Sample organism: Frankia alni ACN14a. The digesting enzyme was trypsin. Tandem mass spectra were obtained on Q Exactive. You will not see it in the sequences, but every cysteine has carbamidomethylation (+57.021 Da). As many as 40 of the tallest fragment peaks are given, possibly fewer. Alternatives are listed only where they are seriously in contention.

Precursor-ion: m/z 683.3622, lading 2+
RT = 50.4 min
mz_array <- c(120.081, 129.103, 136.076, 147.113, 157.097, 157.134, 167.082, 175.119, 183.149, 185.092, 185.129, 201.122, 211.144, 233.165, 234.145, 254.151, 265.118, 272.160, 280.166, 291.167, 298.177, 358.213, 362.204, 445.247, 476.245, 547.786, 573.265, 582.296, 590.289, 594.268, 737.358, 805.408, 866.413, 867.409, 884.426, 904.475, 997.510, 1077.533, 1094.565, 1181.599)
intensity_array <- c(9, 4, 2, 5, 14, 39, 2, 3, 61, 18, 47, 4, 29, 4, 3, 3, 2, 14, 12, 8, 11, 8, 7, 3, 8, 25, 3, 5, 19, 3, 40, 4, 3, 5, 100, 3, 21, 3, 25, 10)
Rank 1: ALSPIFFNNAGSK
Conf.: 0.99
Formula: C63H96N16O18 | Explained intensity: 96% | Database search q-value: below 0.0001 | Protein match: Amino acid ABC transporter (FRAAL3532, Q0RJY5) | Location: 218-230
Annotated peaks: F immonium 120.08; y1-H2O 129.10; y1 147.11; internal SP-CO 157.10; a2 157.13; internal SP-H2O 167.08; internal PI-CO 183.15; internal SP 185.09; b2 185.13; internal LS 201.12; internal PI 211.14; y2 234.15; b3-H2O 254.15; b3 272.16; internal LSP-H2O 280.17; y3 291.17; internal LSP 298.18; internal PIF 358.21; y4 362.20; internal SPIF 445.25; y5 476.25; y10²⁺ 547.79; y6-NH3 573.27; y11-H2O²⁺ 582.30; y6 590.29; y7 737.36; y8-H2O 866.41; y8 884.43; y9 997.51; y10-NH3 1077.53; y10 1094.57; y11 1181.60